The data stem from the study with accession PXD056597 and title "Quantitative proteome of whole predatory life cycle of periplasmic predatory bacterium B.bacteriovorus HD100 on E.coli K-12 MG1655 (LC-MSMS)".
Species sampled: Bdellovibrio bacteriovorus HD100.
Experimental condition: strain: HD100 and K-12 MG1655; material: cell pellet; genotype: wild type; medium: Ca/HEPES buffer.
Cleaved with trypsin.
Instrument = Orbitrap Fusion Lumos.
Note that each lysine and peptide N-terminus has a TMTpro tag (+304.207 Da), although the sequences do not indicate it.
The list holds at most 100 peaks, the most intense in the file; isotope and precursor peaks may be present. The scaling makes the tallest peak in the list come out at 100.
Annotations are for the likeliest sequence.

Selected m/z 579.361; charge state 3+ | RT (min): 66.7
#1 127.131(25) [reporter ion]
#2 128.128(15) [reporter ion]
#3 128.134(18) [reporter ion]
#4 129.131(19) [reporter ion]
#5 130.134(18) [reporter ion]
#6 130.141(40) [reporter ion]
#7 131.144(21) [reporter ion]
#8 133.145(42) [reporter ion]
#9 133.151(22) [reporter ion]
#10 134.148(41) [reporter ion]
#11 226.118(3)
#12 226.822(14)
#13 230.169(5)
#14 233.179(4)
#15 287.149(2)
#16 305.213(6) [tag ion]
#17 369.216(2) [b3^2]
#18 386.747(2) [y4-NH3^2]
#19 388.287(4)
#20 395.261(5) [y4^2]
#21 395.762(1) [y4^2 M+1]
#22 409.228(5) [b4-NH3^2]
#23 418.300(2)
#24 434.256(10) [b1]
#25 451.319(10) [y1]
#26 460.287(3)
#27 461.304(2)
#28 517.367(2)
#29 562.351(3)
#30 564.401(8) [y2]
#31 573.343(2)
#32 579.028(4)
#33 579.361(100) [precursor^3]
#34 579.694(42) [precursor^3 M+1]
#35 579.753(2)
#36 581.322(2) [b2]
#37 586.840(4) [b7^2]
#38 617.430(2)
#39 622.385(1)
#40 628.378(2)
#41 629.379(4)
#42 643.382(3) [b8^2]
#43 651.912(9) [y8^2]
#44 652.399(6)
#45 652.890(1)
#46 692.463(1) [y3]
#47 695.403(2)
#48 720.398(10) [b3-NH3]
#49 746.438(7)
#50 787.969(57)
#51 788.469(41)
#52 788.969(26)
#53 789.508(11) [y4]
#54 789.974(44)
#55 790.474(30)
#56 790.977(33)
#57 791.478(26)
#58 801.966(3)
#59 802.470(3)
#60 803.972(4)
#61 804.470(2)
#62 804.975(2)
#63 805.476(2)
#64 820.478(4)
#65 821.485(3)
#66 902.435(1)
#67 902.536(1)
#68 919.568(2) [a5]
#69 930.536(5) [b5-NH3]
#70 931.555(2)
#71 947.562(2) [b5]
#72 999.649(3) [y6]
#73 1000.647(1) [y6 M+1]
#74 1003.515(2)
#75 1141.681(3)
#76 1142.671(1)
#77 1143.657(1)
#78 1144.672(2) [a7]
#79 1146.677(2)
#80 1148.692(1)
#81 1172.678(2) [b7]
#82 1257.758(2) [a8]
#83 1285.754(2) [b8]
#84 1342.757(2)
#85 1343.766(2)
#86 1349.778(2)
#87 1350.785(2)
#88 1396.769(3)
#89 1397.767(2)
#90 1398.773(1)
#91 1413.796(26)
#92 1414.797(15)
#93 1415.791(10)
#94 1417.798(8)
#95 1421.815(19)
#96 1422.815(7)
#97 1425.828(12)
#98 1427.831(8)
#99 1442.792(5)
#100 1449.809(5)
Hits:
#1 EFRPLPQLK: 99%
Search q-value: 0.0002; From protein: Thymidylate synthase (thyA, Q6MID2); Position in protein: 223-231; Order not fixed by the main ion series: P4-L5